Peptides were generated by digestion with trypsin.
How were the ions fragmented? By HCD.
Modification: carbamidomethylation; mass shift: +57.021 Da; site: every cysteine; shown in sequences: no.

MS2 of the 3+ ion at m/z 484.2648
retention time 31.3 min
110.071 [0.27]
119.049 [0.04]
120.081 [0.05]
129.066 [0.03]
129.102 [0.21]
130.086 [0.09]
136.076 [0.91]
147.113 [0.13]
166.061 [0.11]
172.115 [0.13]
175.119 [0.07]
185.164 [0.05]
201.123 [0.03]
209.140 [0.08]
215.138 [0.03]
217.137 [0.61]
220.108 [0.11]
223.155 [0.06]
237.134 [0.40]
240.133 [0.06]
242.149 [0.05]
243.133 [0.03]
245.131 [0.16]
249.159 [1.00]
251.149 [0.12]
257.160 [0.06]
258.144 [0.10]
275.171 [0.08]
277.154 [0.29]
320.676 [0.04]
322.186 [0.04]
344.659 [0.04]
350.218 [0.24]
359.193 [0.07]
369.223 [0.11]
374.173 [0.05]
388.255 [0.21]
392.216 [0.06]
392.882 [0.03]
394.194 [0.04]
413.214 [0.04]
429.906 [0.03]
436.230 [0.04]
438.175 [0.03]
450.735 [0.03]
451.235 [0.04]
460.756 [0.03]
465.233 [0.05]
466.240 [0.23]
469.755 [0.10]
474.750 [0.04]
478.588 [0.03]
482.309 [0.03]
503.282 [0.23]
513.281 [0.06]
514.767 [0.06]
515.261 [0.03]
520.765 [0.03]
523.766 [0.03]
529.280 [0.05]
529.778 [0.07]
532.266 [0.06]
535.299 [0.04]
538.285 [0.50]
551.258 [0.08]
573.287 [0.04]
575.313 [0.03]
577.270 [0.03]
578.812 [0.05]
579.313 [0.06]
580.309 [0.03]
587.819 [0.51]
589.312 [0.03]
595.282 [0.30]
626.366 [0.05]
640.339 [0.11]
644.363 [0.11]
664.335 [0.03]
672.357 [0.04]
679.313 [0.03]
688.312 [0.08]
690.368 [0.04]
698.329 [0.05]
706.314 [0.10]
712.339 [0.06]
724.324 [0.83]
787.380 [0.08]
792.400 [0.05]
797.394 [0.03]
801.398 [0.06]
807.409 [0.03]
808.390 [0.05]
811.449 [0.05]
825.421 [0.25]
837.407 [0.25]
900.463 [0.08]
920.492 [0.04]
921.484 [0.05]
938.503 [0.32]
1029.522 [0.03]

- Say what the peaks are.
  y1 +K = 147.113; y2 +Q = 275.171; y3 +L = 388.255; y4 +N[+0.9840] = 503.282; y5 +H = 640.339; y5++ = 320.676; y7 +GQ = 825.421; y7++ = 413.214; y8 +L = 938.503; y8++ = 469.755; y9++ +H = 538.285; y9+++ = 359.193; y10++ +V = 587.819; y10+++ = 392.216; y11++ +I = 644.363; b2 +YI = 277.154; b4 +VH = 513.281; b5 +L = 626.366; b7 +GQ = 811.449; b8++ +H = 474.750; b9++ +N[+0.9840] = 532.266; y1-H2O = 129.102; y1-NH3 = 130.086; y2-H2O = 257.160; y2-NH3 = 258.144; y7-NH3 = 808.390; y8-NH3 = 921.484; b8-NH3++ = 466.240; a2 = 249.159; precursor-NH3+++ = 478.588; int. VH-CO = 209.140; int. HL-CO = 223.155; int. VH = 237.134; int. LQ = 242.149; int. HL = 251.149; int. IVH = 350.218; int. HLGQ = 436.230; int. GQHN[+0.9840] = 438.175; imm(H) = 110.071; imm(Y) = 136.076

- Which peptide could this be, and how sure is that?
  YIVHLGQHN[+0.9840]LQK
ID confidence: secure